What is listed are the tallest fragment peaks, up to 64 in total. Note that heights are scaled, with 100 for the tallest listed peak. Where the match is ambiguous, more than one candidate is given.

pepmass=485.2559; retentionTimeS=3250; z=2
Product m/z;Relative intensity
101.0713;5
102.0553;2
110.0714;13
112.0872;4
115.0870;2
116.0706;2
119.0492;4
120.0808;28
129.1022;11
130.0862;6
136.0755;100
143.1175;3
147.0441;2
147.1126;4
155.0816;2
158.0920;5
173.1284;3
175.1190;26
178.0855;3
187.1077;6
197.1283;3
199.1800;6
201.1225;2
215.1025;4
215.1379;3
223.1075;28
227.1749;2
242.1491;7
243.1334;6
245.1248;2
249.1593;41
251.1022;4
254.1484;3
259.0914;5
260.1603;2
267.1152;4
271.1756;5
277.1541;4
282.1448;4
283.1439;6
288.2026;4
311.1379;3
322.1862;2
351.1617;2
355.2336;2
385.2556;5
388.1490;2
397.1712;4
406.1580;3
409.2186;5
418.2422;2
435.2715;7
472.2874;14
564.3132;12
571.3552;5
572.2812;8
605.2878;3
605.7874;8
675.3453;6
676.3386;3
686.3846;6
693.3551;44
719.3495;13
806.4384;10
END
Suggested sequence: YIEEFLR (prob. 0.99)
Theoretical neutral mass: 968.4967 Da
Mass error: +0.5 ppm
Matched intensity: 58%
Bonds covered: 6 of 6
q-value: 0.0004
Source protein: Nucleolar GTP-binding protein 2 (Ns2, Q7JXU4)
Protein positions: 241-247
Protein's organism: Drosophila melanogaster
Neutral mass: 968.497 Da
Order taken from the database: none
Ions assigned:
102.06 → immonium E
112.09 → immonium R-17
120.08 → immonium F
136.08 → immonium Y
158.09 → y1-17
175.12 → y1
215.14 → int(IE-28)
243.13 → int(IE)
249.16 → a2
259.09 → int(EE)
271.18 → y2-17
277.15 → b2
288.20 → y2
388.15 → int(EEF-18)
406.16 → int(EEF)
418.24 → y3-17
435.27 → y3
564.31 → y4
675.35 → y5-18
693.36 → y5
806.44 → y6

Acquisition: Material from Drosophila melanogaster was analysed. Digestion: trypsin. MS instrument: Q Exactive | fragmentation: HCD.